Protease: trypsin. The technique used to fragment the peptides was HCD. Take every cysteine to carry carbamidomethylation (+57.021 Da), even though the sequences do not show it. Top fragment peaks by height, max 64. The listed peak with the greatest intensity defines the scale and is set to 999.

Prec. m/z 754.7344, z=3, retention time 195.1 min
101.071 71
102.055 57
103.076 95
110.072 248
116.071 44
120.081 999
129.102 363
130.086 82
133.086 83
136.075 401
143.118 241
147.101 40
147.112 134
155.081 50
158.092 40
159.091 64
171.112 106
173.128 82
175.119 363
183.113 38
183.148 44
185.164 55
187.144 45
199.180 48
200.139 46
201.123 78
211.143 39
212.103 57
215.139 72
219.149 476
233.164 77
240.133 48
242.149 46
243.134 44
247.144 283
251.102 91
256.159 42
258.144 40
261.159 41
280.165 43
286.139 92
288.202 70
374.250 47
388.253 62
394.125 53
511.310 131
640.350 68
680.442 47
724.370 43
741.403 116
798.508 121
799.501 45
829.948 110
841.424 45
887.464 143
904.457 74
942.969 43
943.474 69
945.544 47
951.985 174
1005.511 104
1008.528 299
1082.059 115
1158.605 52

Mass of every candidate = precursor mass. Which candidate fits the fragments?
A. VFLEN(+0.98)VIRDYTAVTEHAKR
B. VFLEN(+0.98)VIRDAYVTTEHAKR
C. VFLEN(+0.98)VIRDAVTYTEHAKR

C fits best.

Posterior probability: 0.99
Fragment matches:
120.08: immonium F
219.15: a2
136.08: immonium Y
175.12: y1
1008.53: y17++
247.14: b2
110.07: immonium H
143.12: int AV-CO
951.99: y16++
887.46: y15++
511.31: y4
741.40: y6
1082.06: y18++
829.95: y14++
171.11: int AV
1005.51: y8
286.14: int DAV
173.13: int VT-CO
201.12: int VT
233.16: int FL-CO
904.46: y7
215.14: int LE-CO
943.47: y16-NH3++
640.35: y5
102.06: immonium E
1158.61: b10
374.25: y3
200.14: int AK
243.13: int LE
724.37: y6-NH3
942.97: y16-H2O++
256.16: y4++
261.16: int FL
158.09: y1-NH3
183.11: int VT-H2O